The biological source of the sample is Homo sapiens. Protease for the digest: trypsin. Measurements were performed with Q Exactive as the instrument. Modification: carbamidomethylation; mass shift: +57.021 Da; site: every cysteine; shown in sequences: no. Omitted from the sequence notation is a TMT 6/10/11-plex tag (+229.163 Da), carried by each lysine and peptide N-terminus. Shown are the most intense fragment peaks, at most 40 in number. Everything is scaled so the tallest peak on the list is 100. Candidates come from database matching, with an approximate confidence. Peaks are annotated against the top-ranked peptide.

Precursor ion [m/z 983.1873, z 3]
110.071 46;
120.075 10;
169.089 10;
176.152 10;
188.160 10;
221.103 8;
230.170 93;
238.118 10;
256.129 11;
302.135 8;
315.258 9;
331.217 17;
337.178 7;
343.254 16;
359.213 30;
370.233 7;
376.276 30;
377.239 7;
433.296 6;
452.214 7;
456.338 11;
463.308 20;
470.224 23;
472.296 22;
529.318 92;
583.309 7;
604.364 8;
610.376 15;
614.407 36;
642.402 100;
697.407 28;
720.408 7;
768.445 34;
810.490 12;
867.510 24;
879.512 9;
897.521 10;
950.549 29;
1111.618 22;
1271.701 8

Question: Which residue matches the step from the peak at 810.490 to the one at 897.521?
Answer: A residue mass of 87.032, that of serine (S), matches the observed gap of 87.031.

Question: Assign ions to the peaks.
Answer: y1 +K = 376.276; y2 +S = 463.308; y3 +F = 610.376; y4 +S = 697.407; y5 +A = 768.445; y6 +V = 867.510; b1 +E = 359.213; b2 +L = 472.296; b3 +G = 529.318; b4 +I = 642.402; b6 +PA = 810.490; b7 +S = 897.521; b9 +VD = 1111.618; y7-CH4SO = 950.549; y10-CH4SO = 1271.701; b7-H2O = 879.512; a1 = 331.217; a4 = 614.407; int(PAS-H2O) = 238.118; int(PAS) = 256.129; int(SVD) = 302.135; int(PASVD) = 470.224; int(PASVDL) = 583.309; imm(H) = 110.071; cleaved tag = 230.170

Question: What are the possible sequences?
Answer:
  ELGIPASVDLVSSDPSHM(+15.99)VASFSK - 0.99

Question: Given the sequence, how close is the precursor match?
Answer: The expected m/z is 983.1877, making the error -0.5 ppm.

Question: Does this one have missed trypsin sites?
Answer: None were missed.

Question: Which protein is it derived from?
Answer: Striatin (STRN, O43815), residues 613 to 636.